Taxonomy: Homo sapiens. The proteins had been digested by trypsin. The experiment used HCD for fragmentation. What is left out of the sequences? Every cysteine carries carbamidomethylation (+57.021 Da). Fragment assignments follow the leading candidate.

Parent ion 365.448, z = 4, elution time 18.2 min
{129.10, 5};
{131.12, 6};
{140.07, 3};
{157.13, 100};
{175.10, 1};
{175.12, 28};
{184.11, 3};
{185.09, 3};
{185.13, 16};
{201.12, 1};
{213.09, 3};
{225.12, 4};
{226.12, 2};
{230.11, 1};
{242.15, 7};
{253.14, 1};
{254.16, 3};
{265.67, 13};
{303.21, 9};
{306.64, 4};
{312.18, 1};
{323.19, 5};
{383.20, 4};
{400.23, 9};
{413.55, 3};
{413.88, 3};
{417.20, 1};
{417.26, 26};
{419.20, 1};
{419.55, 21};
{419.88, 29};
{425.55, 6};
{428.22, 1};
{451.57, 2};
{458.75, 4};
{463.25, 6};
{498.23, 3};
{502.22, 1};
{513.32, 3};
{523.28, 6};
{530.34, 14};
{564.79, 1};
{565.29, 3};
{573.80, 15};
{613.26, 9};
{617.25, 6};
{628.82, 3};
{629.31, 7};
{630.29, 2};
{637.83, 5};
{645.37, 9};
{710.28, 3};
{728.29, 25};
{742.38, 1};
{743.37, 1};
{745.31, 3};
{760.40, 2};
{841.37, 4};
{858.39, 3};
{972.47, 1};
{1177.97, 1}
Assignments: [(157.13, "a2+"), (175.12, "y1+"), (185.13, "b2+"), (230.11, "int QT"), (242.15, "int LQ"), (265.67, "y4++"), (303.21, "y2+"), (323.19, "y5++"), (400.23, "y3-NH3+"), (417.26, "y3+"), (425.55, "y10+++"), (458.75, "y7++"), (463.25, "y11+++"), (502.22, "int TERN(+0.98)"), (513.32, "y4-NH3+"), (523.28, "y8++"), (530.34, "y4+"), (573.80, "y9++"), (628.82, "y10-H2O++"), (629.31, "y10-NH3++"), (637.83, "y10++"), (645.37, "y5+"), (742.38, "y6-H2O+"), (743.37, "y6-NH3+"), (760.40, "y6+")]
Possible identities:
- ALQTERN(+0.98)DLNKR 0.99
PTMs: deamidation on N7
Elemental formula: C59H103N21O22
Monoisotopic mass: 1457.7587 Da
Explained intensity: 63%
Cleavages seen: 11 of 11
From protein: Alpha-taxilin (TXLNA, P40222)
Neutral mass: 1457.763 Da